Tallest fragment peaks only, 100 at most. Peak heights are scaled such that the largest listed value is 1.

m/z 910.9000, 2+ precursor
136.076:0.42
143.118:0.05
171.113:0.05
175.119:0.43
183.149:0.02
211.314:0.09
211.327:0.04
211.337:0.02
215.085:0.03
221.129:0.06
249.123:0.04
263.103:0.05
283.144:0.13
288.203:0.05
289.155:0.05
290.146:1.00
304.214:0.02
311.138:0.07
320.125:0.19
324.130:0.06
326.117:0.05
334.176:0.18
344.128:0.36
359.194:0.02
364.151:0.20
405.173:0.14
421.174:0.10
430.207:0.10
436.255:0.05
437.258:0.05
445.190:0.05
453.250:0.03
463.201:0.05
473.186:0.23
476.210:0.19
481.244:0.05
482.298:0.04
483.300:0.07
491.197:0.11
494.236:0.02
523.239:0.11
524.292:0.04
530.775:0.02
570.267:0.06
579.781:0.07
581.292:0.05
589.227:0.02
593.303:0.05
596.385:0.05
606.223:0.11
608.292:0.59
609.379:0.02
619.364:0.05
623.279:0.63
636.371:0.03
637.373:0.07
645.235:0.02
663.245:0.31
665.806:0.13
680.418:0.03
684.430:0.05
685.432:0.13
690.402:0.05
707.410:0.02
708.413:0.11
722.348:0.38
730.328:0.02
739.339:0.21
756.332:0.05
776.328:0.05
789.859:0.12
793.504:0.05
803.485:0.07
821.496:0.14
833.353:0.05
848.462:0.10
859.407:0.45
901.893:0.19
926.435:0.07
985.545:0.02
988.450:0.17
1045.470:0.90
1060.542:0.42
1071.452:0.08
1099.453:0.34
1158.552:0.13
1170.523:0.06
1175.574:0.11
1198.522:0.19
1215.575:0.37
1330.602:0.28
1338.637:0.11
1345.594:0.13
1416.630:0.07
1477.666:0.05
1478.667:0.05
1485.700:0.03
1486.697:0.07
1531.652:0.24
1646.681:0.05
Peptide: C(pyrocam)VTFDGLGEHVFADDR
Probability: 75%
Peak assignments: int(GL-CO) at 143.118 | int(GL) at 171.113 | y1 at 175.119 | a2 at 215.085 | int(TF-CO) at 221.129 | int(TF) at 249.123 | int(FD) at 263.103 | y2 at 290.146 | int(FDG) at 320.125 | int(GEH) at 324.130 | b3-H2O at 326.117 | b3 at 344.128 | int(TFD) at 364.151 | y3 at 405.173 | int(TFDG) at 421.174 | a4 at 463.201 | b4-H2O at 473.186 | y4 at 476.210 | b4 at 491.197 | y9^2+ at 523.239 | y10^2+ at 579.781 | b5 at 606.223 | y11^2+ at 608.292 | y5 at 623.279 | b6-H2O at 645.235 | b6 at 663.245 | y12^2+ at 665.806 | y6 at 722.348 | y13-H2O^2+ at 730.328 | y13^2+ at 739.339 | b7 at 776.328 | y14^2+ at 789.859 | b8 at 833.353 | y7 at 859.407 | p-H2O^2+ at 901.893 | y8 at 988.450 | y9 at 1045.470 | a10 at 1071.452 | b10 at 1099.453 | y10 at 1158.552 | a11 at 1170.523 | b11 at 1198.522 | y11 at 1215.575 | y12 at 1330.602 | b12 at 1345.594 | b13 at 1416.630 | y13 at 1477.666 | y13 isotope at 1478.667 | b14 at 1531.652 | b15 at 1646.681

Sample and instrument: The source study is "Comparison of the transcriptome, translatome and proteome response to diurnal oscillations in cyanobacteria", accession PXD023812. Origin (species): Synechocystis sp. PCC 6803 substr. GT-I. Sample conditions: strain: PCC 6803 substrain GT-I; material: cells; medium: BG-11; setting: turbidostat photobioreactor, artificial day-night light regime, 7% CO2. The sample was digested using trypsin. Mass spectrometer Q Exactive HF, fragmentation HCD.